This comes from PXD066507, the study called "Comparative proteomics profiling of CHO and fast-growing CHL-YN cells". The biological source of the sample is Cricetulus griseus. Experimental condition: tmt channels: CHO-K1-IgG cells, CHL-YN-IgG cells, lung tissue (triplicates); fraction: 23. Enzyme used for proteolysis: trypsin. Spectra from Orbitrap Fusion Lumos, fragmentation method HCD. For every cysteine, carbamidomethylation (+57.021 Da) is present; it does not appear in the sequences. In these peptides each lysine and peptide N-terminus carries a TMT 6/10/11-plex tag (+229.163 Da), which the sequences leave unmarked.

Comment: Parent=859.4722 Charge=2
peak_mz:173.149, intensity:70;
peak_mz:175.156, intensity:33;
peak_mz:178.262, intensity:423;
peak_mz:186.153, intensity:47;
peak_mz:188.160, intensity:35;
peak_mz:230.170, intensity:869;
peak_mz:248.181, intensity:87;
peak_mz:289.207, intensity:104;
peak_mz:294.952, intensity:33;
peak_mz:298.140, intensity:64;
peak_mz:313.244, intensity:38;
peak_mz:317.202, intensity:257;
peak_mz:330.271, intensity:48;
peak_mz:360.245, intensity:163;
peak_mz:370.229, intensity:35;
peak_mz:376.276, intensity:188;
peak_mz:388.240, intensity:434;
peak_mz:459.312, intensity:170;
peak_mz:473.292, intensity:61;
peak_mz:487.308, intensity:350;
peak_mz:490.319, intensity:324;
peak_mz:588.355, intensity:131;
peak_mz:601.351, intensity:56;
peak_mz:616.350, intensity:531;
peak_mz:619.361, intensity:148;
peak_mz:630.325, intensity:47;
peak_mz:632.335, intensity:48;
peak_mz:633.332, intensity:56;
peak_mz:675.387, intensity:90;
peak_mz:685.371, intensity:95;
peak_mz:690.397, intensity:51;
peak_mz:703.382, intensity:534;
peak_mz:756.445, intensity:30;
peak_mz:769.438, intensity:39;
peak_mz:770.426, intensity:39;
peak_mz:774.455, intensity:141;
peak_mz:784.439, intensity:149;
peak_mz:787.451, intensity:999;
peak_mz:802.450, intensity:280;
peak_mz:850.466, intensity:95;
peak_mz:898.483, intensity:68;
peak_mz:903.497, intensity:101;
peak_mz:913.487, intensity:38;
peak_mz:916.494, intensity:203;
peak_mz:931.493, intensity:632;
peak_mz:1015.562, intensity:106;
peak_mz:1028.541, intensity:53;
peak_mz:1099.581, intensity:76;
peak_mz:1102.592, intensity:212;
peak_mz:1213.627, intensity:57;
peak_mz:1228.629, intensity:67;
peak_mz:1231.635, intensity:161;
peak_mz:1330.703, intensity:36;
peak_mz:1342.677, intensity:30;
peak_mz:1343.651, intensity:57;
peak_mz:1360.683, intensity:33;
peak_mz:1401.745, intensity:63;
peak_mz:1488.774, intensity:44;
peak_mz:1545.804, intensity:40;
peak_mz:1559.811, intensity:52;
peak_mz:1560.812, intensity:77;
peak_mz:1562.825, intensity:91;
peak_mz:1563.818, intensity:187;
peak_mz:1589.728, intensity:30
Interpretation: SAVESVEPAENK (confident, 99%)
Modifications: only the fixed ones | Theoretical neutral mass: 1716.9300 Da | Share of listed intensity explained: 84% | Backbone bonds with an ion: 11 of 11 | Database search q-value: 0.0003 | Observed mass: 1716.930 Da
Interpreted peaks:
- y1 +K, 376.28
- y2 +N, 490.32
- y3 +E, 619.36
- y4 +A, 690.40
- y5 +P, 787.45
- y6 +E, 916.49
- y7 +V, 1015.56
- y8 +S, 1102.59
- y9 +E, 1231.64
- y10 +V, 1330.70
- y11 +A, 1401.75
- b1 +S, 317.20
- b2 +A, 388.24
- b3 +V, 487.31
- b4 +E, 616.35
- b5 +S, 703.38
- b6 +V, 802.45
- b7 +E, 931.49
- b8 +P, 1028.54
- b9 +A, 1099.58
- b10 +E, 1228.63
- b11 +N, 1342.68
- y2-17, 473.29
- y3-18, 601.35
- y5-18, 769.44
- y5-17, 770.43
- y6-18, 898.48
- y9-18, 1213.63
- b2-18, 370.23
- b5-18, 685.37
- b6-18, 784.44
- b7-18, 913.49
- a1, 289.21
- a2, 360.25
- a3, 459.31
- a4, 588.36
- a5, 675.39
- a6, 774.46
- a7, 903.50
- p-18^2, 850.47
- internal EPA, 298.14
- whole tag, 230.17